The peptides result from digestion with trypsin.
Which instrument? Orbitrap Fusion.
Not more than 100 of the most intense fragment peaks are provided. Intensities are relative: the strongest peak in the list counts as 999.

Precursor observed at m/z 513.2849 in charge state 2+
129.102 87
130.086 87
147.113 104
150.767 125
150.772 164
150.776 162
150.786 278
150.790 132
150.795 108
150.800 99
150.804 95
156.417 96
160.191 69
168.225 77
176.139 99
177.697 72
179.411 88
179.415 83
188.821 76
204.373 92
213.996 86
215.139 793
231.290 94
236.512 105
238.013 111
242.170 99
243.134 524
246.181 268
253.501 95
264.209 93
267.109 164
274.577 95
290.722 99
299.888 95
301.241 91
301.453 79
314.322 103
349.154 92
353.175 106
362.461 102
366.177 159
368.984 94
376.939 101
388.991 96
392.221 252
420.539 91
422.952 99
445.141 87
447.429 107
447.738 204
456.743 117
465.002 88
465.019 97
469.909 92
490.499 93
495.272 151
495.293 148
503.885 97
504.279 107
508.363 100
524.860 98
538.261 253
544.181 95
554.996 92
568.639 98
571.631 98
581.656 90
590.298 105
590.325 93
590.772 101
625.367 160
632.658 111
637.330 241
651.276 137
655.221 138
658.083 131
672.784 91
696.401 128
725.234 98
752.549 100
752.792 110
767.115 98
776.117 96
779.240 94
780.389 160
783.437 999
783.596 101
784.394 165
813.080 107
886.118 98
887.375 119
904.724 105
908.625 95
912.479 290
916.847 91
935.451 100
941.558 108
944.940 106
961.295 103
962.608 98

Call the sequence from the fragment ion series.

The neutral mass is 1024.555 Da for the 2+ precursor at m/z 513.2849.

y ions, from the C-terminus, starting at water plus a proton (19.018):
y1 147.113: +128.095 = K
y2 246.181: +99.068 = V
y? 625.367: +379.186 = a stretch of undetermined residues
y? 696.401: +71.034 = A
y? 783.437: +87.036 = S
y? 912.479: +129.042 = E
Intact peptide (MH+) less the final y ion: 113.08 = L/I

The b ladder begins at 1.007 (a proton) and is read from the N-terminus:
b2 243.134: +242.127 = possibly E + L/I, or K + N
b? 780.389: +537.255 = a stretch of undetermined residues
Between the last b ion and the whole peptide (MH+ - H2O): 227.16 = possibly K + V

Partial sequence: LESA<gap 379.186>VK. Any L could be I.

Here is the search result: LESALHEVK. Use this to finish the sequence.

LHE weighs 379.186, for the gap of 379.186.
Total: 1024.555 Da calculated, 1024.555 Da from the precursor.

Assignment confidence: 98%
Fragment assignments: {"y1-H2O": 129.102, "y1-NH3": 130.086, "y1": 147.113, "a2": 215.139, "b2": 243.134, "y2": 246.181, "int HEV": 366.177, "y7++": 392.221, "y8-H2O++": 447.738, "y8++": 456.743, "parent-H2O++": 504.279, "y5": 625.367, "y6": 696.401, "b7": 780.389, "y7": 783.437, "y8": 912.479}